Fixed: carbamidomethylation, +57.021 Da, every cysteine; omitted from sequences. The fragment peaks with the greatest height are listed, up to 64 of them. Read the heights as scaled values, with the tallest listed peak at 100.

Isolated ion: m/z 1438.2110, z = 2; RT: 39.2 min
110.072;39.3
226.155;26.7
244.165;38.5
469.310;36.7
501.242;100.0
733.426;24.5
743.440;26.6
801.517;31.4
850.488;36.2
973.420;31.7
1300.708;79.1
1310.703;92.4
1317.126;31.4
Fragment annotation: y2+ = 244.165, y4+ = 469.310, y7+ = 850.488, b4+ = 501.242, b9+ = 973.420, y2-H2O+ = 226.155, imm. H = 110.072
Sequence: TRQDGSQEAPEAPLSSELEPFHPKPK
ID confidence: low, 60%
Neutral mass: 2874.407 Da

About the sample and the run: The sample was sourced from Homo sapiens. Sample conditions: strain: HEK293T; material: nuclear extract pull-down; extract: mononucleosome pull-down, in-gel digest; bait: H2AK119ub1 mononucleosome and unmodified H2A mononucleosome mixed. Digestion of the proteins employed trypsin. Which instrument and fragmentation? Q Exactive and HCD.